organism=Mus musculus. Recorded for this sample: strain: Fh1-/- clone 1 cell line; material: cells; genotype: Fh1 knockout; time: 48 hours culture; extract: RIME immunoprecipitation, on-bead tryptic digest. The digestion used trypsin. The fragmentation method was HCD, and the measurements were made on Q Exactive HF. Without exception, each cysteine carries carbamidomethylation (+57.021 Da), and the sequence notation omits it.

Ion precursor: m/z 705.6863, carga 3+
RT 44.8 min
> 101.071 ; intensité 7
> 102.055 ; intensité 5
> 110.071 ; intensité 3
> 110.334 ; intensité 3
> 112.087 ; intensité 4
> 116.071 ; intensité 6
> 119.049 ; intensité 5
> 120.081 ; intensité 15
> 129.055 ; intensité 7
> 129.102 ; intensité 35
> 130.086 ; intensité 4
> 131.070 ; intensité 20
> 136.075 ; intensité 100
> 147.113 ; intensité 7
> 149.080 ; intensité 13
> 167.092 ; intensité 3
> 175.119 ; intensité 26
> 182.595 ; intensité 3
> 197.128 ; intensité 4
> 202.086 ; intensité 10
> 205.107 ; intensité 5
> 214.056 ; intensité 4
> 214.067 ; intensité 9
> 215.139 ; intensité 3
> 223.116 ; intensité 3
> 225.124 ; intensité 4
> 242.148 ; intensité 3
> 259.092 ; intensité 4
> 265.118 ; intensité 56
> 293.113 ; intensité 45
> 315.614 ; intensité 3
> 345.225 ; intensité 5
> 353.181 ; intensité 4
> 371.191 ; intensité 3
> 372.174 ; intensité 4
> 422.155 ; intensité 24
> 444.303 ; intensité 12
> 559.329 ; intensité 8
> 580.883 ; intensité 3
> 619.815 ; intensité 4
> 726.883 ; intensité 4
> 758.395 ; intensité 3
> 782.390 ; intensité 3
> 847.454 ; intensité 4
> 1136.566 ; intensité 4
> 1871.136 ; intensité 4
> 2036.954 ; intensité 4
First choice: YEELQTLAGK[+114.0317]HGDDLRR [35%]
Observed mass: 2114.037 Da
Fragment ions: [(101.071, "immonium Q"), (102.055, "immonium E"), (110.071, "immonium H"), (112.087, "immonium R-NH3"), (136.075, "immonium Y"), (175.119, "y1"), (197.128, "internal TL-H2O"), (215.139, "internal TL"), (242.148, "internal LQ"), (259.092, "internal EE"), (265.118, "a2"), (293.113, "b2"), (353.181, "internal ELQ-H2O"), (371.191, "internal ELQ"), (372.174, "internal EEL"), (422.155, "b3"), (444.303, "y3"), (559.329, "y4"), (619.815, "y10²⁺"), (726.883, "y12²⁺"), (782.390, "y13-NH3²⁺"), (847.454, "y14²⁺")]